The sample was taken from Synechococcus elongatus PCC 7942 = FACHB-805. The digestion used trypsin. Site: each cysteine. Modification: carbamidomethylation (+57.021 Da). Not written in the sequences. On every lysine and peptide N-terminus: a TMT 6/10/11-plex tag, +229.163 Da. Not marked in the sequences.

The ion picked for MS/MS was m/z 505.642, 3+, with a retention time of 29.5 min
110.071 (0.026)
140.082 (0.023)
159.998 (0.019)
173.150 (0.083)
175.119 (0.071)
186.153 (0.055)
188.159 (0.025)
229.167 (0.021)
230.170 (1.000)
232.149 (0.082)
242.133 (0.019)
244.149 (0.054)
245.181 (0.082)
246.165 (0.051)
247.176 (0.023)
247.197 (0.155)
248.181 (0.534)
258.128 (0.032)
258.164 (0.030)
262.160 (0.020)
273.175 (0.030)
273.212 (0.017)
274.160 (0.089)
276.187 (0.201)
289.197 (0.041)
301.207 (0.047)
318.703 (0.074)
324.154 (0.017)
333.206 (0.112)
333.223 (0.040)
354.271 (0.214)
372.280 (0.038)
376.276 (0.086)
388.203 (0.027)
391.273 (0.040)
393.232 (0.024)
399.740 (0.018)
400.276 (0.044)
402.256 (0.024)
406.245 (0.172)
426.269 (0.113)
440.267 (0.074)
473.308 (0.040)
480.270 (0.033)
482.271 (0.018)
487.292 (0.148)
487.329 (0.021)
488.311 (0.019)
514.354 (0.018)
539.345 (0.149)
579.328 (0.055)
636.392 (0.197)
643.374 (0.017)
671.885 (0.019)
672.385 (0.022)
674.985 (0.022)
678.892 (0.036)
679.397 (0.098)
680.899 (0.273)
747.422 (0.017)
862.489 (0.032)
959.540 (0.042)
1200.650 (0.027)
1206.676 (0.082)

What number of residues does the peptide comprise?
9 residues long.

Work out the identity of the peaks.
{"230.170": "intact tag", "273.212": "a1", "301.207": "b1", "318.703": "y3²⁺", "372.280": "a2", "376.276": "y1", "400.276": "b2", "440.267": "b6²⁺", "480.270": "y6²⁺", "636.392": "y3", "747.422": "y4-H2O", "862.489": "y5", "959.540": "y6"}

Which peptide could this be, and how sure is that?
* AVRPPEPYK [99%]

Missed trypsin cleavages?
No, none.

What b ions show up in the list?
b1, b2 and b6.

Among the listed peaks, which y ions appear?
y1, y3, y5 and y6.